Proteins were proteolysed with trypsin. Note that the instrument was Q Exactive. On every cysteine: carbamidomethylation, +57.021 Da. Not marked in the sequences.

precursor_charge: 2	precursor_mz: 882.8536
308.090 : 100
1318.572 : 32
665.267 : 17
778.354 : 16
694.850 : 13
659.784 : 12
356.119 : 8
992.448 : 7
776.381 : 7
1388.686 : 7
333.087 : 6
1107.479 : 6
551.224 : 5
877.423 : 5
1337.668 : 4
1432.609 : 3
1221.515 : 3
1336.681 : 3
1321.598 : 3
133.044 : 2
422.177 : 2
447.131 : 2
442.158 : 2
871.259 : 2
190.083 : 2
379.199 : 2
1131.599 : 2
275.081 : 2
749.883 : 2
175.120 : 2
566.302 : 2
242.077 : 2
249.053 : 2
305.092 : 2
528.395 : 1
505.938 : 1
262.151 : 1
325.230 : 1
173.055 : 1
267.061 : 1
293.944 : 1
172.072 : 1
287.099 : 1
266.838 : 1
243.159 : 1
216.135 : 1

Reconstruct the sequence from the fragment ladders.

For the precursor at m/z 882.8536 in charge state 2+, the neutral mass is 1763.693 Da.

Reading the y ions from the C-terminus, with water plus a proton (19.018) as the start:
y1 175.120: +156.102 = R
y2 262.151: +87.031 = S
y3 422.177: +160.026 = C(+57.02)
y4 551.224: +129.047 = E
y5 665.267: +114.043 = N
y6 778.354: +113.087 = L/I
y7 877.423: +99.069 = V
y8 992.448: +115.025 = D
y9 1107.479: +115.031 = D
y10 1221.515: +114.036 = N
y11 1318.572: +97.057 = P
y12 1432.609: +114.037 = N
From the last y ion to the intact peptide (MH+): 332.09 = a gap of unknown composition

b series, N-terminal end first, starting from the mass of a proton (1.007):
b2 173.055: +172.048 = a gap (could be D + G, in either order)
b3 333.087: +160.032 = C(+57.02)
b4 447.131: +114.044 = N

What the steps support is [172.048 Da]CNPNDDVLNECSR; they leave the rest open. Mass does not tell L from I, so L stands for either.

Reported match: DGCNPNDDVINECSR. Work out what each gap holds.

DG weighs 172.048, for the gap of 172.048.
Whole peptide: calculated 1763.684 Da, measured 1763.693.

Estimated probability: 99%
Marked peaks: 175.120 y1; 262.151 y2; 422.177 y3; 551.224 y4; 665.267 y5; 778.354 y6; 877.423 y7; 992.448 y8; 1107.479 y9; 1221.515 y10; 1318.572 y11; 659.784 y11²⁺; 1432.609 y12; 173.055 b2; 333.087 b3; 447.131 b4; 871.259 b8-NH3; 305.092 a3; 275.081 internal CN; 442.158 internal PNDD; 133.044 imm. C(cam)